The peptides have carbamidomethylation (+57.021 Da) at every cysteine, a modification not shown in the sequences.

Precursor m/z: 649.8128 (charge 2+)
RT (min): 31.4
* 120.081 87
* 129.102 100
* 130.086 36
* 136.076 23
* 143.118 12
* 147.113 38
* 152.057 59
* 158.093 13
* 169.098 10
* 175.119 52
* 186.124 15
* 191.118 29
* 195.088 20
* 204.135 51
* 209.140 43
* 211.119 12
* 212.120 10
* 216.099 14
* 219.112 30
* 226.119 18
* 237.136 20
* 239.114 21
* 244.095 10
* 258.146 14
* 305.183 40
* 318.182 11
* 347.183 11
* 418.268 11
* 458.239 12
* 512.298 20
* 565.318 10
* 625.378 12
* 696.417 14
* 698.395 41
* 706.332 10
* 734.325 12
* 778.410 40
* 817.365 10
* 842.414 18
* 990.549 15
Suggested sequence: FATHGGYM(ox)LTGK
Certainty: 99%
Not ruled out: -
PTMs: oxidation on M8
Monoisotopic mass: 1297.6125 Da
Mass error: -1.1 ppm
Matched intensity: 54%
Bonds covered: 7 of 11
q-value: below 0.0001
Source protein: Aldehyde-alcohol dehydrogenase (adhE, B4EXR9)
Protein positions: 266-277
Species: Proteus mirabilis
Observed mass: 1297.611 Da
Residues the ladder does not order: F1-A2, T3-H4, G5-Y7
Fragment assignments:
* 129.102 = y1-H2O
* 120.081 = imm(F)
* 204.135 = y2
* 778.410 = y8-CH4SO
* 305.183 = y3
* 147.113 = y1
* 130.086 = y1-NH3
* 219.112 = b2
* 191.118 = a2
* 136.076 = imm(Y)
* 842.414 = y8
* 186.124 = y2-H2O
* 734.325 = b7
* 418.268 = y4
* 706.332 = a7
* 817.365 = b8-CH4SO

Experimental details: The study covers Candida albicans and Proteus mirabilis HI4320. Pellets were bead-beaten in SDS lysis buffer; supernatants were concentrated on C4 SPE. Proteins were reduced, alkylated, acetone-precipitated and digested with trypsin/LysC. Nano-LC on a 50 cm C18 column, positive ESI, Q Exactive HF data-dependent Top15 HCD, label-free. Sample conditions: strain: HI4320; medium: KBM cell culture medium; treatment: none (unconditioned medium); time: 5 h. Digestion: trypsin. Source instrument: Q Exactive HF.